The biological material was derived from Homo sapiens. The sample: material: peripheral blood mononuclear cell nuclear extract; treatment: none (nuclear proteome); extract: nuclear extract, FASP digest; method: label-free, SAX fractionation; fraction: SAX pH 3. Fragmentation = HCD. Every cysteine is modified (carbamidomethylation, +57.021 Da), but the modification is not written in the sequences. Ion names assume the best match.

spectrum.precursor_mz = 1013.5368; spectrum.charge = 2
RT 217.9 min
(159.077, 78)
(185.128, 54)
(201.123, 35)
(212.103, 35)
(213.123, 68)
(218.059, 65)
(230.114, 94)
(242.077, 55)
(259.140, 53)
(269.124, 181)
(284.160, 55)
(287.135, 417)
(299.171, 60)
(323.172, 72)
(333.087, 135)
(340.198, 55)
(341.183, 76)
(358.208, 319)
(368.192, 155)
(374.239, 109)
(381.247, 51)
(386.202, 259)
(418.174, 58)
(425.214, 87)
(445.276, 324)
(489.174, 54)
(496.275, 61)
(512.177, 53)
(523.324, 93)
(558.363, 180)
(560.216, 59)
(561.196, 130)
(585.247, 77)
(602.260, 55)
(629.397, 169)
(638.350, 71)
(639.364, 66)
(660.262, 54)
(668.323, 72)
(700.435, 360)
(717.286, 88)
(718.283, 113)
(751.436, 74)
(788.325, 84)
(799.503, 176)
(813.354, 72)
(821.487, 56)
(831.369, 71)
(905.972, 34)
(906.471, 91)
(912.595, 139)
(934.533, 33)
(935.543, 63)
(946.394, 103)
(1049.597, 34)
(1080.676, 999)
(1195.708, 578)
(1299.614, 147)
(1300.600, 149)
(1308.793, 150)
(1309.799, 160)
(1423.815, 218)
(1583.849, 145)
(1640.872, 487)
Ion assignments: y3 (374.239), y4 (445.276), y5 (558.363), y6 (629.397), y7 (700.435), y8 (799.503), y9 (912.595), y11 (1080.676), y12 (1195.708), y13 (1308.793), y14 (1423.815), y15 (1583.849), y16 (1640.872), b2 (159.077), b3 (230.114), b4 (287.135), b5 (386.202), b8 (718.283), b9 (831.369), b10 (946.394), b3-H2O (212.103), b4-H2O (269.124), b5-H2O (368.192), b6-H2O (425.214), b7-H2O (585.247), b9-H2O (813.354), a4 (259.140), a5 (358.208), internal-AL (185.128), internal-GC (218.059), internal-IAN (299.171), internal-GCD (333.087), internal-PALV (381.247), internal-PALVAA (523.324), y13 iso1 (1309.799)
Proposed sequence: SAAGVGCDIDPALVAAIANLK
Certainty: 0.99
Monoisotopic mass: 2025.0565 Da
Share of listed intensity explained: 77%
Bond coverage: 16 of 20
Source protein: Nck-associated protein 1-like (NCKAP1L, P55160)
Protein positions: 964-984
Taxon: Homo sapiens
Observed mass: 2025.059 Da
Residues the ladder does not order: S1-A2, P11-A12, N19-K21